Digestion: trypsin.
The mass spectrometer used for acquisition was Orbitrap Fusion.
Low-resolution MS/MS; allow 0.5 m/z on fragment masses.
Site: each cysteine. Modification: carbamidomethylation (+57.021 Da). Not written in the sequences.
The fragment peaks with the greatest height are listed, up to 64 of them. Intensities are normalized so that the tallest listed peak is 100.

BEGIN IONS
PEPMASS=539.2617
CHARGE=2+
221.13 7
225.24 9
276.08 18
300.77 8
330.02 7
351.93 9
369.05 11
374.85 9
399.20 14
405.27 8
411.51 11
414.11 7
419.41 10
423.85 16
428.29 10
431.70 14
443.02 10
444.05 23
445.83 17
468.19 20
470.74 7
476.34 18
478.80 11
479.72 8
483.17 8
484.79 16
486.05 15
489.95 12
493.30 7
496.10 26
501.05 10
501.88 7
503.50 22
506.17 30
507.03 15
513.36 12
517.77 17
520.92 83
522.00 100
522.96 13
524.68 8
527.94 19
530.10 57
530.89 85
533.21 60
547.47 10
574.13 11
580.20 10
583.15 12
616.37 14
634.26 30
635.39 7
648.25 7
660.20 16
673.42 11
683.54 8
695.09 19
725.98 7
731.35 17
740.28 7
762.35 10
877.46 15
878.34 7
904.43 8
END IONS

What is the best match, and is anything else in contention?
LSDQSAAETR
Conf.: near certain
Competing matches: n/a

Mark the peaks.
y2 = 276.08, y3 = 405.27, y4 = 476.34, y6 = 634.26, y7 = 762.35, y8 = 877.46, b4 = 444.05, b7 = 673.42, parent-18(2+) = 530.10, y6 isotope = 635.39, y8 isotope = 878.34

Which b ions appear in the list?
b4 and b7.

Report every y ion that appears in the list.
y2, y3, y4, y6, y7 and y8.

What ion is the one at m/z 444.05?
m/z 444.05, ion b4, the first 4 residues (LSDQ), charge 1+.

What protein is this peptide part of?
DJ-1/PfpI domain-containing protein (KP509_37G011600, A0A8T2Q6A4), residues 394 to 403.